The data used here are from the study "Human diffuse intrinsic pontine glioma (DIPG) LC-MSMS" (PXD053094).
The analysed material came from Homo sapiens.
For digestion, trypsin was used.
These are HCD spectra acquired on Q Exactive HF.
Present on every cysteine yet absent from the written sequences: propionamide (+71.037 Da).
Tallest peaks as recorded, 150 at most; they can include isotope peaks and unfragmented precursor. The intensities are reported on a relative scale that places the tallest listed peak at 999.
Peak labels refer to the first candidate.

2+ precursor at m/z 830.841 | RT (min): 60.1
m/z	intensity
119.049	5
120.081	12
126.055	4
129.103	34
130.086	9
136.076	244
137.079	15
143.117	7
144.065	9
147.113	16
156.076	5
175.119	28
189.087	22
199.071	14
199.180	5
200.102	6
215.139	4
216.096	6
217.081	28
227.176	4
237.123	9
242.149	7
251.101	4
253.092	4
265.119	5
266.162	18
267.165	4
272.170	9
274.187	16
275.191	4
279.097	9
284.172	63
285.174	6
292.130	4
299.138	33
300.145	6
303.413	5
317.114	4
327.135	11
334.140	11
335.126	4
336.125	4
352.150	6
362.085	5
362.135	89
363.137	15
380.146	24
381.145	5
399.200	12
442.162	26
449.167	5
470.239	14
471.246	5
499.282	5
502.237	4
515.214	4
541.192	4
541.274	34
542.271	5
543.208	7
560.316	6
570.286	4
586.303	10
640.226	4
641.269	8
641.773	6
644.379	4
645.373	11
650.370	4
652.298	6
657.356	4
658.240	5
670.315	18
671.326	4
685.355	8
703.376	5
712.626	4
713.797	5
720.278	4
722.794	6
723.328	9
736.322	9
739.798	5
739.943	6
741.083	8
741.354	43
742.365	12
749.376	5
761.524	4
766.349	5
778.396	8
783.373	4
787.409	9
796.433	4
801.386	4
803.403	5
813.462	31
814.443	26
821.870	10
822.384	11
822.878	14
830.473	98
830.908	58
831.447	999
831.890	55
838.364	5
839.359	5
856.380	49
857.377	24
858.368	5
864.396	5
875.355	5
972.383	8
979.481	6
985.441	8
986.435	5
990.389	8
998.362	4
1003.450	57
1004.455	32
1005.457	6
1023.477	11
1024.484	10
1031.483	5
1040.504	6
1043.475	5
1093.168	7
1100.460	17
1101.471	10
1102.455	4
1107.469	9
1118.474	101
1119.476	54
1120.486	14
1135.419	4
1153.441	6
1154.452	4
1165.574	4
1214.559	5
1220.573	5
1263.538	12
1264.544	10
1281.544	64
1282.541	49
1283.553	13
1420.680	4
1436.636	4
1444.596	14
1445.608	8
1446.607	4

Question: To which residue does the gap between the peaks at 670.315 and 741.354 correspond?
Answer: The spacing of 71.039 matches alanine (A), whose residue mass is 71.037.

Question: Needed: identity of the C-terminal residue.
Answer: Residue: lysine (K).

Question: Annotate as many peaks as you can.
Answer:
* 120.081 = F immonium
* 129.103 = y1-H2O
* 130.086 = y1-NH3
* 136.076 = Y immonium
* 137.079 = Y immonium isotope
* 147.113 = y1
* 189.087 = a2
* 199.071 = b2-H2O
* 217.081 = b2
* 237.123 = TY-CO internal
* 251.101 = YD-CO internal
* 253.092 = DH internal
* 265.119 = TY internal
* 266.162 = y2-H2O
* 267.165 = y2-H2O isotope
* 279.097 = YD internal
* 284.172 = y2
* 285.174 = y2 isotope
* 299.138 = YY-CO internal
* 300.145 = YY-CO internal isotope
* 327.135 = YY internal
* 334.140 = FDA internal
* 352.150 = a3
* 362.135 = b3-H2O
* 363.137 = b3-H2O isotope
* 380.146 = b3
* 381.145 = b3 isotope
* 399.200 = y3
* 442.162 = YYD internal
* 449.167 = DFDA internal
* 470.239 = y4
* 471.246 = y4 isotope
* 515.214 = a4
* 541.192 = YDFD internal
* 541.274 = y5
* 543.208 = b4
* 640.226 = b5-H2O
* 641.269 = y11 2+
* 641.773 = y11 2+ isotope
* 652.298 = y6-H2O
* 658.240 = b5
* 670.315 = y6
* 713.797 = y12-H2O 2+
* 741.354 = y7
* 838.364 = y8-H2O
* 839.359 = y8-NH3
* 856.380 = y8
* 857.377 = y8 isotope
* 985.441 = y9-H2O
* 1003.450 = y9
* 1004.455 = y9 isotope
* 1005.457 = y9 2nd isotope
* 1100.460 = y10-H2O
* 1101.471 = y10-H2O isotope
* 1118.474 = y10
* 1119.476 = y10 isotope
* 1120.486 = y10 2nd isotope
* 1263.538 = y11-H2O
* 1264.544 = y11-H2O isotope
* 1281.544 = y11
* 1282.541 = y11 isotope
* 1283.553 = y11 2nd isotope
* 1444.596 = y12
* 1445.608 = y12 isotope
* 1446.607 = y12 2nd isotope

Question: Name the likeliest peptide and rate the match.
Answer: DTYYDFDAEAADHK
Posterior probability: 99%